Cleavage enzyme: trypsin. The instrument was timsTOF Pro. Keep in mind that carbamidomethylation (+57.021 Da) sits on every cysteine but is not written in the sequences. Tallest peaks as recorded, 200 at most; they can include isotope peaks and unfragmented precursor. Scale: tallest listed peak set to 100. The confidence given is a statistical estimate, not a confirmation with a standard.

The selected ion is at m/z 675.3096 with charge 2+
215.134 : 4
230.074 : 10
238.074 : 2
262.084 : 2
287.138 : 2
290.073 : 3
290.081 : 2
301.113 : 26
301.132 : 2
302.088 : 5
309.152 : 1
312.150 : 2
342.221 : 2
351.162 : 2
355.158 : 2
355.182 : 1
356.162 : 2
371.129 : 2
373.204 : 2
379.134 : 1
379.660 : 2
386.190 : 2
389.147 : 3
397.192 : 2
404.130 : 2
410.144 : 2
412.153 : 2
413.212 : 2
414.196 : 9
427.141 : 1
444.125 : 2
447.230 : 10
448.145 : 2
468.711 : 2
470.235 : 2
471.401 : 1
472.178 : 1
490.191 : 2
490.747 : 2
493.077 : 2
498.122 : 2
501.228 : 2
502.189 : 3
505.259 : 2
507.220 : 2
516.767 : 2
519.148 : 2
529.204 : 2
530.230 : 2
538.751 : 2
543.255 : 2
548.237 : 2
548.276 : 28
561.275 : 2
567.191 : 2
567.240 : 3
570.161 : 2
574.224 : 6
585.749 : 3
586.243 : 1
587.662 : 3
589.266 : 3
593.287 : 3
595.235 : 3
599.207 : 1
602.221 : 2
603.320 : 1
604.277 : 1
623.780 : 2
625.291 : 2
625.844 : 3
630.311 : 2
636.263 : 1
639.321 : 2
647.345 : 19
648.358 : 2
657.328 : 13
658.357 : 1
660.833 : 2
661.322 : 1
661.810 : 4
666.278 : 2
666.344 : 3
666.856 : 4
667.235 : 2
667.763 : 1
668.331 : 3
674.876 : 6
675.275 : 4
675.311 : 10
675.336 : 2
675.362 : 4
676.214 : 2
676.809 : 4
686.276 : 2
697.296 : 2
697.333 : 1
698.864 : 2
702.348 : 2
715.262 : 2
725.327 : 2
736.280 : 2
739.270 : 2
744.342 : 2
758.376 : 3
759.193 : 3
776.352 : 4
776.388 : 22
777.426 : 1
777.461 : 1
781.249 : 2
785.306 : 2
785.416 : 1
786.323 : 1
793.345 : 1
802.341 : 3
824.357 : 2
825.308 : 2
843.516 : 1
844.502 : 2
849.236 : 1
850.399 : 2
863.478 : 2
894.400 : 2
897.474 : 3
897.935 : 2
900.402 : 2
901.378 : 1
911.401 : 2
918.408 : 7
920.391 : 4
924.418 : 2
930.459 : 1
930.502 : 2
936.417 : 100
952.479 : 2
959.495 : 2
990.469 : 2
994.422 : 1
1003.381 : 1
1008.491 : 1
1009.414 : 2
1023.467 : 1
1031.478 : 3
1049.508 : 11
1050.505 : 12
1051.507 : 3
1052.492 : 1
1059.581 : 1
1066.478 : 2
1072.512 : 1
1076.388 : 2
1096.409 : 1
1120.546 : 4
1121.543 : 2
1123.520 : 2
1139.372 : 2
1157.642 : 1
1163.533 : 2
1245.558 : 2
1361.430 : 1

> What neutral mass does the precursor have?
1348.605 Da, from (m/z − 1.00728) × 2.

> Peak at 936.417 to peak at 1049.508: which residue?
The match is leucine or isoleucine (L/I): gap 113.091, residue mass 113.084.

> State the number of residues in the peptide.
Residue count: 12.

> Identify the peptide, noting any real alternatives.
1. NDAICEVTGQSR (confident)

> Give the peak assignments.
y8	936.417
y5	548.276
b3	301.113
y7	776.388
y6	647.345
y9 isotope	1050.505
y9	1049.508
b2	230.074
precursor++	675.311
y4	447.230
b4	414.196
y8-H2O	918.408
b5	574.224
y10	1120.546
y9-H2O	1031.478
b7	802.341
CEV internal	389.147
y7-H2O	758.376
y9 2nd isotope	1051.507
y8++	468.711
CE-CO internal	262.084
y10 isotope	1121.543
CE internal	290.081
y6-NH3	630.311
b7-NH3	785.306